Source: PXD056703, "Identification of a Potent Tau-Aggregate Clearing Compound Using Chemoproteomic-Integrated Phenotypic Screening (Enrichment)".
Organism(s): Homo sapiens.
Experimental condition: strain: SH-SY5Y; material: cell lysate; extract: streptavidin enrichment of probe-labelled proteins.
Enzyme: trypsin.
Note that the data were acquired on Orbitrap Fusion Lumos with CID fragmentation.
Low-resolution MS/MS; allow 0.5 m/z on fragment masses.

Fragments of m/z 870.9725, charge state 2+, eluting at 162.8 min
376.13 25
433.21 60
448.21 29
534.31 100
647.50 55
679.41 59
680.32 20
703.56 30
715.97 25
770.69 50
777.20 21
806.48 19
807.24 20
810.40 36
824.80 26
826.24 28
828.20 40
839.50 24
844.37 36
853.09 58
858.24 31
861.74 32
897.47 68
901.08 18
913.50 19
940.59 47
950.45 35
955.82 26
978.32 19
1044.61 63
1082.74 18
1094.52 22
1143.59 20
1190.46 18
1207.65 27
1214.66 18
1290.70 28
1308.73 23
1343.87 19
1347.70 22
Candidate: NSPVEAVFSYLTGK(+229.16)
Match confidence: secure
PTMs: a TMT 6/10/11-plex tag on K14 | Share of listed intensity explained: 52% | Protein: Nuclear pore complex protein Nup98-Nup96 (NUP98, P52948) | Location: 1328-1341 | Taxon: Homo sapiens | Order not fixed by the main ion series: N1-S2, P3-V4
Interpreted peaks:
- 534.31: y3
- 897.47: y6
- 1044.61: y7
- 433.21: y2
- 647.50: y4
- 770.69: y12^2
- 810.40: y5
- 844.37: b8
- 861.74: precursor-H2O^2
- 1207.65: b11
- 376.13: y1
- 1308.73: b12
- 1094.52: b10
- 1347.70: b13-H2O
- 1143.59: y8
- 1343.87: y10
- 1190.46: b11-NH3
- 1214.66: y9